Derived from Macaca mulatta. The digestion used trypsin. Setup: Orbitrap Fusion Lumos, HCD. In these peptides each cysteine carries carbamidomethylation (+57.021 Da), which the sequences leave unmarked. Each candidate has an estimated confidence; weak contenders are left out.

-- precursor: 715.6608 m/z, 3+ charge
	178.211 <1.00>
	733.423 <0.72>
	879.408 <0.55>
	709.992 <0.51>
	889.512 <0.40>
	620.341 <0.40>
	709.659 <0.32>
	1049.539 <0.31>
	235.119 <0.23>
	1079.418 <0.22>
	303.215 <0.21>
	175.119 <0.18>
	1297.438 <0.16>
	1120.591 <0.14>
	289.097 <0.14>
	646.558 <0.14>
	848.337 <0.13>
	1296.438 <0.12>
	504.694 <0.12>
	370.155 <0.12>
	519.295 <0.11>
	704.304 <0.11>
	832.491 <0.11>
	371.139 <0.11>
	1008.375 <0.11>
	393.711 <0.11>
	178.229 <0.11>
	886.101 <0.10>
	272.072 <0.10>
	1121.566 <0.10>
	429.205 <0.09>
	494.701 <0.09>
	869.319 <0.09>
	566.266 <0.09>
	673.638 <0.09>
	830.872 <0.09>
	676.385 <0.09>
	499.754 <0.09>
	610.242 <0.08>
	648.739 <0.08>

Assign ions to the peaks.
* 175.119 = y1+ +R
* 303.215 = y2+ +K
* 519.295 = y4+ +SE
* 620.341 = y5+ +T
* 733.423 = y6+ +L
* 832.491 = y7+ +V
* 889.512 = y8+ +G
* 1049.539 = y9+ +C
* 1120.591 = y10+ +A
* 830.872 = y14++
* 879.408 = y15++ +P
* 289.097 = b2+ +QC
* 272.072 = b2-NH3+
* 370.155 = b3-H2O+
* 371.139 = b3-NH3+
* 848.337 = b7-NH3+
* 1008.375 = b8-NH3+
* 504.694 = b8-NH3++
* 1079.418 = b9-NH3+
* 1296.438 = b11-NH3+
* 648.739 = b11-NH3++
* 709.659 = p-H2O+++
* 709.992 = p-NH3+++
* 235.119 = internal PH
* 1297.438 = b11-NH3+ isotope

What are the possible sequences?
QCVPHDQCACGVLTSEKR
Confidence: 99%